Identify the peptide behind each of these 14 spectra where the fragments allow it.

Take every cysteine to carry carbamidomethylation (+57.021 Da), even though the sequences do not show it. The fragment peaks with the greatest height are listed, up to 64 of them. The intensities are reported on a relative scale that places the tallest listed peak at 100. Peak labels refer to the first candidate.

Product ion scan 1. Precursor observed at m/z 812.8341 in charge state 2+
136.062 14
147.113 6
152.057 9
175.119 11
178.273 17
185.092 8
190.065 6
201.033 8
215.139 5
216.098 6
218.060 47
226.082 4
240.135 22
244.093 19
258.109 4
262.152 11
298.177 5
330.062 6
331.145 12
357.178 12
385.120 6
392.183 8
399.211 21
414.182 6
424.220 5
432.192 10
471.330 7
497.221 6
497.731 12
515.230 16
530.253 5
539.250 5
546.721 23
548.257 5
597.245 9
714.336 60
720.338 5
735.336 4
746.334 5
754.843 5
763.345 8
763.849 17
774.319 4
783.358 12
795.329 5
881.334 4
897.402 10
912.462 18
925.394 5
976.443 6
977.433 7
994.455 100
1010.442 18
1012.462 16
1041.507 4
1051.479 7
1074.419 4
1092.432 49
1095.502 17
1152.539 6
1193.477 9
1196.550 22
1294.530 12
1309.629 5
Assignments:
y1+: 175.119
internal-PS: 185.092
a2+: 190.065
internal-LT: 215.139
b2+: 218.060
y2+: 262.152
b3+: 331.145
y7-H3PO4++: 392.183
y3+: 399.211
b4-H2O+: 414.182
b4+: 432.192
y9-H3PO4++: 497.731
b5-H2O+: 515.230
y4+: 530.253
y9++: 546.721
y10-H3PO4++: 548.257
y10++: 597.245
y6+: 714.336
y13-H3PO4++: 735.336
parent-H3PO4++: 763.849
y7-H3PO4+: 783.358
y7+: 881.334
y8-H3PO4+: 897.402
y9-H3PO4+: 994.455
y9-H2O+: 1074.419
y9+: 1092.432
y10-H3PO4+: 1095.502
y10+: 1193.477
y11-H3PO4+: 1196.550
y11+: 1294.530
y12-H3PO4+: 1309.629
ID: GCLTTPNS[+79.9663]PSMHSR
Assignment confidence: high, 99%

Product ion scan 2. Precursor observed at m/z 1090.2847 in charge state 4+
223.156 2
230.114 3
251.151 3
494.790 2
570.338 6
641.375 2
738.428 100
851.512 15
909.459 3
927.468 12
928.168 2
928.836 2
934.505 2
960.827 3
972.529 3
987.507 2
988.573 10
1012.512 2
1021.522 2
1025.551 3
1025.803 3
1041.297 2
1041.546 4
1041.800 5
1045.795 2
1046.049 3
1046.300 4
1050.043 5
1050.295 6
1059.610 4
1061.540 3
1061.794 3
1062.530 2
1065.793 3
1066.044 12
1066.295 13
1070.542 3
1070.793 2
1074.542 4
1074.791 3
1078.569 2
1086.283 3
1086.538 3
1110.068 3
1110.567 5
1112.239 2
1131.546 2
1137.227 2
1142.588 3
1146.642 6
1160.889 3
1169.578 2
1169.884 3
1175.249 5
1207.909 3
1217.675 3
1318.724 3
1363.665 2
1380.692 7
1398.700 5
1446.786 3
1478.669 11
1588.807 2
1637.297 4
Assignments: no ion series assigned
ID: unassigned

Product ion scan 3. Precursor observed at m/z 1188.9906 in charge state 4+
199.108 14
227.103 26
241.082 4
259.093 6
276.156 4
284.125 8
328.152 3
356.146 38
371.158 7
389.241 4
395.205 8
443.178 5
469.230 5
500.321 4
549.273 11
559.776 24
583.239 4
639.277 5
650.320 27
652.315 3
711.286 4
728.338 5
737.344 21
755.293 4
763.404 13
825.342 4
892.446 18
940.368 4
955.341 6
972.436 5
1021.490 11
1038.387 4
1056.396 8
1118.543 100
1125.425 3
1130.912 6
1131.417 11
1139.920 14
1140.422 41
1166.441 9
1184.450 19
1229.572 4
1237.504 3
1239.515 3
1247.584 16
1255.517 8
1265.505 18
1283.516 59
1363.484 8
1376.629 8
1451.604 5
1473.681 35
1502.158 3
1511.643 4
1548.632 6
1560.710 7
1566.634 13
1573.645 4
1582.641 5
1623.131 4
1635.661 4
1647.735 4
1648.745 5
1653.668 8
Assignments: no ion series assigned
ID: none found

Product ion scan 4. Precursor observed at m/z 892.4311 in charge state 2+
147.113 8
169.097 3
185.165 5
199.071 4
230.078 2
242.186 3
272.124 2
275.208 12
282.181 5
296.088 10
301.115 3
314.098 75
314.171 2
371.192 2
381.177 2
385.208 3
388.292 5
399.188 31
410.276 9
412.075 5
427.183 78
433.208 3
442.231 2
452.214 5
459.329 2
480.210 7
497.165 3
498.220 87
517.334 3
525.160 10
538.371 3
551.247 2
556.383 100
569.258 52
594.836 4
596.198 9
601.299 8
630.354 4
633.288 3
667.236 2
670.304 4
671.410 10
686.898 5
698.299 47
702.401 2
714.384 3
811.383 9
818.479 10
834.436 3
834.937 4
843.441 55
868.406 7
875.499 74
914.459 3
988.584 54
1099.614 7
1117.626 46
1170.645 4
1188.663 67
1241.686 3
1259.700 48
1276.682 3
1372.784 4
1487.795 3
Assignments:
y1+: 147.113
internal-PA: 169.097
b2-H3PO4+: 199.071
internal-LK: 242.186
internal-AAE: 272.124
y2+: 275.208
internal-PAL: 282.181
b3-H3PO4+: 314.098
internal-AEL: 314.171
internal-DLAA: 371.192
internal-LAAE: 385.208
y3+: 388.292
internal-PALK: 410.276
b3+: 412.075
b4-H3PO4+: 427.183
internal-LGFD: 433.208
y4+: 459.329
a4+: 497.165
b5-H3PO4+: 498.220
b4+: 525.160
y5+: 556.383
b6-H3PO4+: 569.258
y11++: 594.836
b5+: 596.198
y12++: 630.354
b6+: 667.236
y6+: 671.410
y13++: 686.898
b7-H3PO4+: 698.299
b8-H3PO4+: 811.383
y7+: 818.479
parent-H3PO4++: 843.441
b9-H3PO4+: 868.406
y8+: 875.499
y9+: 988.584
y10-H2O+: 1099.614
y10+: 1117.626
y11-H2O+: 1170.645
y11+: 1188.663
y12-H2O+: 1241.686
y12+: 1259.700
y13+: 1372.784
ID: [+42.0106]-SS[+79.9663]DLAAELGFDPALKK
Assignment confidence: low, 50%
Close rivals: [+42.0106]-S[+79.9663]SDLAAELGFDPALKK [low, 50%]

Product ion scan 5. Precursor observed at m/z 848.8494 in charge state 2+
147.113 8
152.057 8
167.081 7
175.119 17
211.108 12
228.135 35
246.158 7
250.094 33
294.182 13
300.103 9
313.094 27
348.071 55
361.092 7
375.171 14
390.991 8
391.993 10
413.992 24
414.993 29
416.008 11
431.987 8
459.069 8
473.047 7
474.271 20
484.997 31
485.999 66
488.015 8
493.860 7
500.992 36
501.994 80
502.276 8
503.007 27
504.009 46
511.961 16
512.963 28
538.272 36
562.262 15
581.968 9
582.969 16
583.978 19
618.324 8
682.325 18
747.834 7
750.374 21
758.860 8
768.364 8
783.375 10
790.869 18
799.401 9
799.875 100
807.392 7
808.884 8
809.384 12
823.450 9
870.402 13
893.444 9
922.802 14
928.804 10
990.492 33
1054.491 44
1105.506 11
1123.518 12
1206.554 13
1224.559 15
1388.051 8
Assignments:
y1+: 147.113
b2-NH3+: 211.108
b2+: 228.135
y2+: 294.182
b3+: 375.171
y4-CH4SO+: 474.271
y4+: 538.272
y11-H3PO4++: 562.262
y6-CH4SO+: 618.324
y6+: 682.325
y7+: 783.375
y8+: 870.402
y9-CH4SO+: 893.444
y10-CH4SO+: 990.492
y10+: 1054.491
y11-H3PO4+: 1123.518
y12-H3PO4+: 1224.559
ID: VQM[+15.9949]TS[+79.9663]PSSTGSPM[+15.9949]FK
Assignment confidence: high, 98%

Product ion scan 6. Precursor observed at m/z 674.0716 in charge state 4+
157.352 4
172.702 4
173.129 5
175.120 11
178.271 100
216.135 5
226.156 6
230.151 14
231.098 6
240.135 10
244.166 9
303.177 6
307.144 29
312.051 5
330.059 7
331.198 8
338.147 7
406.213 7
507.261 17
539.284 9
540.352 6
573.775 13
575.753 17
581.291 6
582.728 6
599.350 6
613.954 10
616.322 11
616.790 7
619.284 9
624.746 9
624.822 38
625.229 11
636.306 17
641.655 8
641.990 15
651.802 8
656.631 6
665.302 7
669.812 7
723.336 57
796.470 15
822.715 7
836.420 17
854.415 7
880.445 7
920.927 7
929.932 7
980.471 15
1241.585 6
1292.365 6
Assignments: no ion series assigned
ID: no peptide assigned

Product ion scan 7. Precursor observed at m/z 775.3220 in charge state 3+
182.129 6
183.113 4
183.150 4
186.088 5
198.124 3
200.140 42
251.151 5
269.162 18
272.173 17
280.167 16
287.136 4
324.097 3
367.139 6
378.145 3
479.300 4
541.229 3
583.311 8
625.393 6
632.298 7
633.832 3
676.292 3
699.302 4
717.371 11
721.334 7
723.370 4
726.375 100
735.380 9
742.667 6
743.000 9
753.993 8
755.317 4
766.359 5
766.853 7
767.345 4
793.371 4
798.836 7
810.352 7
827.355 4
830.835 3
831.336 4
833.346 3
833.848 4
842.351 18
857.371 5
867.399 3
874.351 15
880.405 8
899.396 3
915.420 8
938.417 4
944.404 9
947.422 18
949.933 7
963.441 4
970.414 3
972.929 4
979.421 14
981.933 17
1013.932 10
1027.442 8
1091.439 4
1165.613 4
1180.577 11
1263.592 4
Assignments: no ion series assigned
ID: unknown

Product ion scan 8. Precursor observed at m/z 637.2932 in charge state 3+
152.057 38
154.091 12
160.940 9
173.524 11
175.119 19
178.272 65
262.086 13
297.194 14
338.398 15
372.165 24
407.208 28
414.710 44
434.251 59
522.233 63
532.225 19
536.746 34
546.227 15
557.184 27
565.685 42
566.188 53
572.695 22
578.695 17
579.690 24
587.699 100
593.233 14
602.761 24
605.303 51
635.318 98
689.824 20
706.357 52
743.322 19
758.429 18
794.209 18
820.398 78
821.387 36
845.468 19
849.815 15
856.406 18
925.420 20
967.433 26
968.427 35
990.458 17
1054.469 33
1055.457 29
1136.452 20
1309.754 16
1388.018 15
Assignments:
y1+: 175.119
internal-M[+15.9949]N: 262.086
b6++: 372.165
y3+: 407.208
b4-H3PO4+: 434.251
y4+: 522.233
b4+: 532.225
b10++: 602.761
y5+: 635.318
y12++: 689.824
y6+: 706.357
b6+: 743.322
b7-H3PO4+: 758.429
y7+: 820.398
y7+ iso1: 821.387
b8-H3PO4+: 845.468
b7+: 856.406
b8-H2O+: 925.420
y8+: 967.433
y9-CH4SO+: 990.458
y9+: 1054.469
y9+ iso1: 1055.457
ID: KHS[+79.9663]VPNISM[+15.9949]NALDMTR
Assignment confidence: high, 99%

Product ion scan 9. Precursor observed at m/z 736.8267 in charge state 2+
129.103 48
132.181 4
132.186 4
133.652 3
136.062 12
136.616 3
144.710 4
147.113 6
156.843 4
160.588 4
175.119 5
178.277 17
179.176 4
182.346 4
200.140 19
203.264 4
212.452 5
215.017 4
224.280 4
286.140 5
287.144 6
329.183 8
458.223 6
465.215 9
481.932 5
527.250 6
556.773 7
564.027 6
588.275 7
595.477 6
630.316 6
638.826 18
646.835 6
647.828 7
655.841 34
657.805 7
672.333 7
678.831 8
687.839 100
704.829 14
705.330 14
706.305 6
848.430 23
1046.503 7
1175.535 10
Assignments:
y1-H2O+: 129.103
y1+: 147.113
b2+: 200.140
b3+: 329.183
b4+: 458.223
y4+: 465.215
b5-H3PO4+: 527.250
y11-H3PO4++: 588.275
parent-H3PO4++: 687.839
parent-CH4SO++: 704.829
parent-CH4SO++ iso1: 705.330
y8+: 848.430
y10-H3PO4+: 1046.503
y11-H3PO4+: 1175.535
ID: AKEES[+79.9663]PSKAGM[+15.9949]NK
Assignment confidence: high, 99%

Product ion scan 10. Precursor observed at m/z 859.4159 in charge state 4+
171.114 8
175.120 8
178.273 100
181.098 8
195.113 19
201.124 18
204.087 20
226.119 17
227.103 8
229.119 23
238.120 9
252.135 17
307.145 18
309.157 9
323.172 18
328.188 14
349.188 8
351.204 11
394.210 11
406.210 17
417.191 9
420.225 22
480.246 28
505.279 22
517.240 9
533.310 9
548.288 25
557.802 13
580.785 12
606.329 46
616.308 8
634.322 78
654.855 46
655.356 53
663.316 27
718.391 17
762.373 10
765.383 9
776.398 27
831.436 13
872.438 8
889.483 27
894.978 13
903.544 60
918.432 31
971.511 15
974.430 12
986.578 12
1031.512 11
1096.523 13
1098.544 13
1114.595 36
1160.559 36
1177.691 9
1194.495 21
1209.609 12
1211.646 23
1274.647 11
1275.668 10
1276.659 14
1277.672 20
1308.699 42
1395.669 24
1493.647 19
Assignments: no ion series assigned
ID: unknown

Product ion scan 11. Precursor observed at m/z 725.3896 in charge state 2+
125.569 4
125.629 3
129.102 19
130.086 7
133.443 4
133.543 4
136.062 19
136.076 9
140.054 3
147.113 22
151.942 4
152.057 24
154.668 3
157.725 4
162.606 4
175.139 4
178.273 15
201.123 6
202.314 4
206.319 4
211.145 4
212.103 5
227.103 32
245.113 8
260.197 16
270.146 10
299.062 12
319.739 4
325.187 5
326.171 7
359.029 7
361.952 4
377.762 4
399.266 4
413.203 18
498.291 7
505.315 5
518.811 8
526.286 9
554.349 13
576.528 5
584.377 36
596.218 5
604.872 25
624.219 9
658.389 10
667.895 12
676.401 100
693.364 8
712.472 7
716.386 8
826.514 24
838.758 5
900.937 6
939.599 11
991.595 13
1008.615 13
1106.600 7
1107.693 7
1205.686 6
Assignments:
y1-H2O+: 129.102
y1-NH3+: 130.086
y1+: 147.113
internal-TV: 201.123
internal-PN: 212.103
b2-H2O+: 227.103
b2+: 245.113
y2+: 260.197
internal-PNL: 325.187
b3-H2O+: 326.171
b4-H3PO4+: 413.203
b5-H3PO4+: 526.286
y10-H3PO4++: 554.349
y5+: 584.377
y11-H3PO4++: 604.872
parent-H3PO4++: 676.401
y6+: 712.472
parent-H2O++: 716.386
y7+: 826.514
y8+: 939.599
y9-H3PO4+: 1008.615
y9+: 1106.600
y10-H3PO4+: 1107.693
ID: [+42.0106]-TTVS[+79.9663]INKPNLLK
Assignment confidence: high, 99%

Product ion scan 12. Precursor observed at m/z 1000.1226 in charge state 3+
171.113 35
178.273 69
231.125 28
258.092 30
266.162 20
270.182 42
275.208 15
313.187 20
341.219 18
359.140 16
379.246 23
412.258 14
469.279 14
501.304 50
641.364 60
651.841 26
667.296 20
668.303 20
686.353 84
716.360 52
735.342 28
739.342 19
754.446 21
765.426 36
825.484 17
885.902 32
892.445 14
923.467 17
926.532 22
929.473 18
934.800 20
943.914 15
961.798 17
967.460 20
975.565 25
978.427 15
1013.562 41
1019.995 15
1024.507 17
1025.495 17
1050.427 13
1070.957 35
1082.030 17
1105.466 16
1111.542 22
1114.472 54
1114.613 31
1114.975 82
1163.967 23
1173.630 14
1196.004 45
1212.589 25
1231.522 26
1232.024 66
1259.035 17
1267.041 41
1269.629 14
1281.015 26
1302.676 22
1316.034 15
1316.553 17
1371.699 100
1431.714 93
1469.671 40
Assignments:
internal-PC: 258.092
b2+: 266.162
y2+: 275.208
internal-PCT: 359.140
b3+: 379.246
y4+: 501.304
y6-H3PO4+: 641.364
b11-H3PO4++: 651.841
y5+: 668.303
y13-H3PO4++: 686.353
b12-H3PO4++: 716.360
y13++: 735.342
y6+: 739.342
y7-H3PO4+: 754.446
b6+: 765.426
y8-H3PO4+: 825.484
y8+: 923.467
y9-H3PO4+: 926.532
parent-H3PO4+++: 967.460
b8+: 975.565
y10-H3PO4+: 1013.562
y9+: 1024.507
y9+ iso1: 1025.495
y10+: 1111.542
y11-H3PO4+: 1114.613
b10-H3PO4+: 1173.630
y11+: 1212.589
b11-H3PO4+: 1302.676
y13-H3PO4+: 1371.699
b12-H3PO4+: 1431.714
y13+: 1469.671
ID: KHIKEEPLS[+79.9663]EEEPCTSTAIAS[+79.9663]PEKK
Assignment confidence: high, 99%

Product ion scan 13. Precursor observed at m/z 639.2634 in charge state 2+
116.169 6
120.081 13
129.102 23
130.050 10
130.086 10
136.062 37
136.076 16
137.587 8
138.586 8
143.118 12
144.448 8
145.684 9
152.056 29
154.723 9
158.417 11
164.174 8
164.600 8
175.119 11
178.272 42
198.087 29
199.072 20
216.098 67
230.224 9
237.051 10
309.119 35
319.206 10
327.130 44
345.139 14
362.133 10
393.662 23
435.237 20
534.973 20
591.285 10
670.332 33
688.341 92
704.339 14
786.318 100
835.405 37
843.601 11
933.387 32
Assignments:
imm. F: 120.081
b1+: 130.050
imm. Y: 136.076
y1+: 175.119
internal-SQ-H2O: 198.087
b2-H2O+: 199.072
internal-SQ: 216.098
b3-H2O+: 327.130
b3+: 345.139
y6++: 393.662
y3+: 435.237
y5-H3PO4+: 591.285
y6-H3PO4+: 688.341
y6+: 786.318
y7-H3PO4+: 835.405
y7+: 933.387
ID: [+42.0106]-SSQFPSS[+79.9663]PYR
Assignment confidence: medium, 80%
Close rivals: [+42.0106]-SSQFPS[+79.9663]SPYR [very low, 15%]

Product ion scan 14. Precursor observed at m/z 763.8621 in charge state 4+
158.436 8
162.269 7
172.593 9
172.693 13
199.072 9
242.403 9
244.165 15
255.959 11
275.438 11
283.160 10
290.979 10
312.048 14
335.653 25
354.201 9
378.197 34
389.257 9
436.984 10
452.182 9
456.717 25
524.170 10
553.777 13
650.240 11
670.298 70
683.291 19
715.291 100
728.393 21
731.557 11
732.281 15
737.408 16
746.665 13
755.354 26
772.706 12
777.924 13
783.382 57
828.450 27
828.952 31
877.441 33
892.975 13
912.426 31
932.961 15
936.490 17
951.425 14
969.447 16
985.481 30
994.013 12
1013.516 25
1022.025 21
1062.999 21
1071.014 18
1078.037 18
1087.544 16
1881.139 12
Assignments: no ion series assigned
ID: none found

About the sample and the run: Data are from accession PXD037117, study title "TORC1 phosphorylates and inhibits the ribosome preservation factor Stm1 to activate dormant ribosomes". The study covers Saccharomyces cerevisiae and Homo sapiens. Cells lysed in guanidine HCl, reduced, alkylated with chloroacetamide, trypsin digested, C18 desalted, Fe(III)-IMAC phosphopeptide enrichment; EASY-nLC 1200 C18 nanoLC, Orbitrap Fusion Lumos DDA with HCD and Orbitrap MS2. Instrument: Orbitrap Fusion Lumos.